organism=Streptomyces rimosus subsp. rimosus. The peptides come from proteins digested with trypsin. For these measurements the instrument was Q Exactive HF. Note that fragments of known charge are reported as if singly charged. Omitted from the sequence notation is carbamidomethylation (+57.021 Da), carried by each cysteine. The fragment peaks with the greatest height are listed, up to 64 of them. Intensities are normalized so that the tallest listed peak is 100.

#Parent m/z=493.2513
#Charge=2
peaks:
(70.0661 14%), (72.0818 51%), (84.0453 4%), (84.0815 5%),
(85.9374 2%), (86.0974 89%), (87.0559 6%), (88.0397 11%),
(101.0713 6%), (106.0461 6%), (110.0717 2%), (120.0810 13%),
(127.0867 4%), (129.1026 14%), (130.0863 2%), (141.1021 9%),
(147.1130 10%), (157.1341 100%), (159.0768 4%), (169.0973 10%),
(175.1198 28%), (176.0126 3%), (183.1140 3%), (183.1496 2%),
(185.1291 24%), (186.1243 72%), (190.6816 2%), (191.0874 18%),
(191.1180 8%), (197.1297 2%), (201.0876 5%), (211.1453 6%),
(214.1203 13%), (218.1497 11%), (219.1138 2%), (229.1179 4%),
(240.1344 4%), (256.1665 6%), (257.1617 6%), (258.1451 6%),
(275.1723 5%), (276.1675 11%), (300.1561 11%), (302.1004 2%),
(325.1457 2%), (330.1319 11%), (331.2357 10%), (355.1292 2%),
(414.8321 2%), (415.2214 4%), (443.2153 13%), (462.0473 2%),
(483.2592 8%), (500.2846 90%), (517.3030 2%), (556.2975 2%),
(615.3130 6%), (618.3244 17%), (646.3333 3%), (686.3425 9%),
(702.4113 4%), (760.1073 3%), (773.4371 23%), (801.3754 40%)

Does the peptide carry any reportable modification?
Modifications to report: none.

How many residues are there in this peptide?
The peptide has 9 residues.

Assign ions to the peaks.
y1 +R (175.1198); y4 +PLD (500.2846); y5 +D (615.3130); y6 +A (686.3425); y7 +D (801.3754); b2 +AI (185.1291); b3 +D (300.1561); y4-NH3 (483.2592); a2 (157.1341); int(PL-CO) (183.1496); int(PL) (211.1453); int(ID) (229.1179); int(DAD) (302.1004); immonium P (70.0661); immonium L/I (86.0974); immonium D (88.0397)

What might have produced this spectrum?
AIDADPLDR - probable, 95%

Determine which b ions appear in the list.
b2 and b3.

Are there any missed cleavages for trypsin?
No, none.